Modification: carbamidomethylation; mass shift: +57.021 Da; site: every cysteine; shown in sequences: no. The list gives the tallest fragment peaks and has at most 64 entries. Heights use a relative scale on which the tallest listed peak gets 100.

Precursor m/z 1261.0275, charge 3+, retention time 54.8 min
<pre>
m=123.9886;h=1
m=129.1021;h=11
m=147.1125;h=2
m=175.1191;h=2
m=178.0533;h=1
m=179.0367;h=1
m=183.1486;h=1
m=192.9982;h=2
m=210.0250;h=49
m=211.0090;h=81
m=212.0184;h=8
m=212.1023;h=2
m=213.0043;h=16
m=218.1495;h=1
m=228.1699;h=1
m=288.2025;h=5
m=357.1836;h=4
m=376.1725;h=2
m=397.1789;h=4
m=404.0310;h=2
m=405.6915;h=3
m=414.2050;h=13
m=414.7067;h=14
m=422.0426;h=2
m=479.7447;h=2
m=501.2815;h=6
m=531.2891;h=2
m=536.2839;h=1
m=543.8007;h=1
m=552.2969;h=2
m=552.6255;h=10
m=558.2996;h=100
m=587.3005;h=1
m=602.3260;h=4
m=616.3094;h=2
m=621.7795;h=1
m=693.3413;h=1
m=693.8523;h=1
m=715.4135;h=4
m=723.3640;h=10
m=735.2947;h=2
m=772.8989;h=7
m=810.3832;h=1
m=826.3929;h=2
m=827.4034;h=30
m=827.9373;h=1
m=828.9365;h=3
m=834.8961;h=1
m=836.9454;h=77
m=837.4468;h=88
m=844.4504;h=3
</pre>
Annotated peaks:
a1: 129.10
y1: 175.12
y2: 288.20
y4: 531.29
y9^2: 543.80
y5: 602.33
y6: 715.41
y12^2: 723.36
y13^2: 772.90
y14-H2O^2: 827.94
y14^2: 836.95
y14^2 iso1: 837.45
y7: 844.45
Sequence: (+43.01)-LELRGLRTIVTTLQDSIRKVTEENKELANELR
Match confidence: 90%
Modifications: carbamylation on the N-terminus; Calculated mass: 3780.0857 Da; Precursor mass error: -6.6 ppm; Matched intensity: 36%; Backbone bonds with an ion: 10 of 31; Source protein: Thrombospondin-1 (THBS1, P07996); Position in protein: 282-313; Protein's organism: Homo sapiens

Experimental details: Taxonomy: Homo sapiens. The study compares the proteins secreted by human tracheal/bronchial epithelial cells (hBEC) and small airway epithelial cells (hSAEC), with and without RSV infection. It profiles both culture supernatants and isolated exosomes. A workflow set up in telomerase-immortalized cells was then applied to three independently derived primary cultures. MS/MS fragmentation: HCD.